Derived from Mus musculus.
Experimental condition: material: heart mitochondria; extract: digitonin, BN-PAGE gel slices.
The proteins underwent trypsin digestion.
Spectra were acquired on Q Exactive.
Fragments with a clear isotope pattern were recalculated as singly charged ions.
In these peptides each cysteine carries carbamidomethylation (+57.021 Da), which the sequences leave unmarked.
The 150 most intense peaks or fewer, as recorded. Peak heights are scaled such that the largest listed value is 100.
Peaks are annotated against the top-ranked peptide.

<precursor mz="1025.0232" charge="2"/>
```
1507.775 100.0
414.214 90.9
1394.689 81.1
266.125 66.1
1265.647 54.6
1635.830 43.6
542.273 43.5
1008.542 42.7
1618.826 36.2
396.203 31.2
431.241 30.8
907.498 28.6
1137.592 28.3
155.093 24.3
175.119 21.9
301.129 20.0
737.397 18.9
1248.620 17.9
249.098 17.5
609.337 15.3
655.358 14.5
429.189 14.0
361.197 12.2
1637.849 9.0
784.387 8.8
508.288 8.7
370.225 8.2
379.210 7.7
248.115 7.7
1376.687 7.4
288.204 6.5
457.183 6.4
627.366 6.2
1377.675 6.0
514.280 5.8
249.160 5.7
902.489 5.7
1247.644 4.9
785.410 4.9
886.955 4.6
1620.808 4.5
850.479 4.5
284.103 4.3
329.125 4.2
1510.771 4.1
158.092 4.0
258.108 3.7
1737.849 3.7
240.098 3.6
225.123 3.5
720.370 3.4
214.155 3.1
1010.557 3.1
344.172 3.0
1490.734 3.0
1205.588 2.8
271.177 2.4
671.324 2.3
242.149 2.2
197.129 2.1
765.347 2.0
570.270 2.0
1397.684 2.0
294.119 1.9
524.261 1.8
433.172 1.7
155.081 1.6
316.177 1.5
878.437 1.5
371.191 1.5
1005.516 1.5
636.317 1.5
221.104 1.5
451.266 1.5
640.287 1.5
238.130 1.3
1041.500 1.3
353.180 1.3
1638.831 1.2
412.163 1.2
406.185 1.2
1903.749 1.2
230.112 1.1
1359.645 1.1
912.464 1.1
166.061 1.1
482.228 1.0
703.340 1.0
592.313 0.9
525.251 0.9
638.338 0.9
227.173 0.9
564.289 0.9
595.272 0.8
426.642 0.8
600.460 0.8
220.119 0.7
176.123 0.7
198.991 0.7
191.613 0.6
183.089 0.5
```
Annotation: 175.12 -> y1 | 288.20 -> y2 | 451.27 -> y3 | 508.29 -> y4 | 609.34 -> y5 | 737.40 -> y6 | 850.48 -> y7 | 907.50 -> y8 | 1008.54 -> y9 | 1137.59 -> y10 | 1265.65 -> y11 | 1394.69 -> y12 | 1507.78 -> y13 | 1635.83 -> y14 | 886.96 -> y15^2 | 414.21 -> b3 | 542.27 -> b4 | 655.36 -> b5 | 912.46 -> b7 | 1041.50 -> b8 | 158.09 -> y1-NH3 | 271.18 -> y2-NH3 | 592.31 -> y5-NH3 | 720.37 -> y6-NH3 | 1247.64 -> y11-H2O | 1248.62 -> y11-NH3 | 1376.69 -> y12-H2O | 1490.73 -> y13-NH3 | 1618.83 -> y14-NH3 | 878.44 -> y15-NH3^2 | 396.20 -> b3-H2O | 524.26 -> b4-H2O | 525.25 -> b4-NH3 | 638.34 -> b5-NH3 | 249.16 -> a2 | 514.28 -> a4 | 627.37 -> a5 | 214.16 -> internal-QL-CO | 230.11 -> internal-QT | 238.13 -> internal-HQ-CO | 240.10 -> internal-EQ-H2O | 242.15 -> internal-QL | 258.11 -> internal-EQ | 266.13 -> internal-HQ | 301.13 -> internal-YH | 353.18 -> internal-QLE-H2O | 371.19 -> internal-QLE | 379.21 -> internal-HQL | 429.19 -> internal-YHQ | 176.12 -> y1 isotope
Sequence: LYHQLEQETGIQTGYLR
Chance of being right: 0.99
Theoretical neutral mass: 2048.0327 Da; Mass error: -0.4 ppm; Share of listed intensity explained: 80%; Bond coverage: 15 of 16; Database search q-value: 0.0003; Protein match: Pyruvate dehydrogenase phosphatase regulatory subunit, mitochondrial (Pdpr, Q7TSQ8); Position in protein: 107-123; Taxon: Mus musculus; Order not shown by the fragments: L1-Y2